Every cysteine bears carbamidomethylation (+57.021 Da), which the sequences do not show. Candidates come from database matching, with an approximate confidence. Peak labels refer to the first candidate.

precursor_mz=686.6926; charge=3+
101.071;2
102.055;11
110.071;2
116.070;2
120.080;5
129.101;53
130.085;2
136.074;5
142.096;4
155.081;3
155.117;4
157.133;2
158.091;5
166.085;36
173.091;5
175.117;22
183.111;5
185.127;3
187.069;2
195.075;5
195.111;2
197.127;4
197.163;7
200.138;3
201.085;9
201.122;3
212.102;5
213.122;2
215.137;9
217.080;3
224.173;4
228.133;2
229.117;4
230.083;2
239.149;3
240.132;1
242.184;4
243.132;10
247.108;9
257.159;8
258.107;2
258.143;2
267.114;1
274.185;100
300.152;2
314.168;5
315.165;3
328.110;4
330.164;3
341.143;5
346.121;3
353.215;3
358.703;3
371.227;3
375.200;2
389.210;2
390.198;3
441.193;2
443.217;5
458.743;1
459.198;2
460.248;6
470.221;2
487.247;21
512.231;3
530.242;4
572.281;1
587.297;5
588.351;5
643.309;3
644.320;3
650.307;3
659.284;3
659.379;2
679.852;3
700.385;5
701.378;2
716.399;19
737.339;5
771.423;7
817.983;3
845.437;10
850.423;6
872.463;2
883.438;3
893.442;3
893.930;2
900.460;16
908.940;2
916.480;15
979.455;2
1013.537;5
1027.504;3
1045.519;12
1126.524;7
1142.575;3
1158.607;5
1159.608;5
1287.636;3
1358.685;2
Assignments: {"175.117": "y1", "274.185": "y2", "389.210": "y3", "195.111": "y3^2", "460.248": "y4", "588.351": "y5", "659.379": "y6", "716.399": "y7", "358.703": "y7^2", "845.437": "y8", "916.480": "y9", "458.743": "y9^2", "1045.519": "y10", "1158.607": "y11", "1287.636": "y12", "644.320": "y12^2", "1358.685": "y13", "679.852": "y13^2", "908.940": "y17^2", "242.184": "b2", "371.227": "b3", "587.297": "b5", "700.385": "b6", "771.423": "b7", "900.460": "b8", "1013.537": "b9", "1142.575": "b10", "158.091": "y1-NH3", "257.159": "y2-NH3", "443.217": "y4-NH3", "1027.504": "y10-H2O", "224.173": "b2-H2O", "353.215": "b3-H2O", "883.438": "b8-NH3", "872.463": "a8", "157.133": "internal-LA-CO", "173.091": "internal-AE-CO", "185.127": "internal-LA", "187.069": "internal-EG", "200.138": "internal-AK", "201.085": "internal-AE", "201.122": "internal-DL-CO", "215.137": "internal-LE-CO", "217.080": "internal-TD", "229.117": "internal-DL", "243.132": "internal-LE", "258.107": "internal-AEG", "300.152": "internal-DLA", "314.168": "internal-LAE", "315.165": "internal-KAD", "328.110": "internal-ETD-H2O", "330.164": "internal-TDL", "346.121": "internal-ETD", "102.055": "imm. E", "1159.608": "y11 isotope"}
Call: KLETDLAELEAEGAKADVR - almost certain, 99%
Modifications: none
Formula: C87H148N24O33
Theoretical neutral mass: 2057.0641 Da
Precursor mass error: -3.9 ppm
Matched intensity: 61%
Cleavages seen: 16 of 18
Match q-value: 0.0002
Protein match: DNA-directed RNA polymerase subunit beta' (rpoC, Q8CJT1)
Position in protein: 176-194
Taxon: Streptomyces coelicolor
Stretches of unproven order: K1-L2, T4-D5
Probably co-isolated: VM[+15.9949]FELSYPNEK, charge 2, m/z 686.82; its peaks: b2 247.108, y3 390.198, y4 487.247, y5 650.307, y6 737.339, y7 850.423

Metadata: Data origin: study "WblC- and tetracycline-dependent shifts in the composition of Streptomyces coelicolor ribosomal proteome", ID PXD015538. Biological source: Streptomyces coelicolor A3(2). The study tests whether the antibiotic-responsive transcription factor WblC (WhiB7) changes the protein composition of ribosomes during tetracycline stress in Streptomyces coelicolor. 70S ribosome fractions from untreated wild type, tetracycline-treated wild type and tetracycline-treated ΔwblC cells were compared by label-free quantitative proteomics. Sample conditions: strain: A3(2); material: 70S ribosome fraction; genotype: wild type; treatment: untreated. The protein sample was treated with trypsin for digestion. Setup: Q Exactive, HCD.